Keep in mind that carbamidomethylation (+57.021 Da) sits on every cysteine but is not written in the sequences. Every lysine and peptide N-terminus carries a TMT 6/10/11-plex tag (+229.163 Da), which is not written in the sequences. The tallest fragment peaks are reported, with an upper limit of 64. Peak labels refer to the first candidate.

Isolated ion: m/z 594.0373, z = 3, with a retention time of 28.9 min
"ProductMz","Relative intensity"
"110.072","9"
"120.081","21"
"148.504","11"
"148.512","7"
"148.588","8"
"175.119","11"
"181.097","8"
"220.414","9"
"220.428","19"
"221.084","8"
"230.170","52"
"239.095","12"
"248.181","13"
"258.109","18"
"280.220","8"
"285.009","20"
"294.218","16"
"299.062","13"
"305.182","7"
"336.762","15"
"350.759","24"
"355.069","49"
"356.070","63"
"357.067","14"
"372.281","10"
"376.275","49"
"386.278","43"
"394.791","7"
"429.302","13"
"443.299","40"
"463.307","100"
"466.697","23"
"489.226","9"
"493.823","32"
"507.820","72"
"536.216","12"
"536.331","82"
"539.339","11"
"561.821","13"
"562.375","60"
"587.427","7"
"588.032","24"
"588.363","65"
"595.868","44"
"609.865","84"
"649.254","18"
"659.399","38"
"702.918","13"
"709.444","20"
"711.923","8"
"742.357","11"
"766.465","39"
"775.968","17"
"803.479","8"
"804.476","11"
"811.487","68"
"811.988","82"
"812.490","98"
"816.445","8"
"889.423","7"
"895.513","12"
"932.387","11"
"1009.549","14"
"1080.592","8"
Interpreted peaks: y1 376.275, y2 463.307, y3 562.375, y4 709.444, y5 766.465, y6 895.513, y7 1009.549, y8 1080.592, b1 587.427, b1++ 294.218, b2++ 350.759, b3++ 386.278, b4++ 443.299, b5++ 507.820, b6++ 536.331, b7++ 609.865, b8++ 659.399, b9++ 702.918, precursor-H2O+++ 588.032, precursor-NH3+++ 588.363, Imm-F 120.081, intact tag 230.170
What it could be:
* KLANEGFVSK - confident
Modifications: only the fixed ones | Theoretical neutral mass: 1779.0863 Da | Precursor error: +2.1 ppm | Share of listed intensity explained: 51% | Bond coverage: 9 of 9 | Protein: Valine--tRNA ligase (valS, A0ABX6NJ08) | Position in protein: 851-860

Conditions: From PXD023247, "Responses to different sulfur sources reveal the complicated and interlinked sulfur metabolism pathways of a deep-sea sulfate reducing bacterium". Biological source: Oceanidesulfovibrio marinus. Sample details: run type: fraction series; strain: CS1; material: cells. Proteins were cut into peptides with trypsin. Which instrument and fragmentation? Q Exactive Plus and HCD.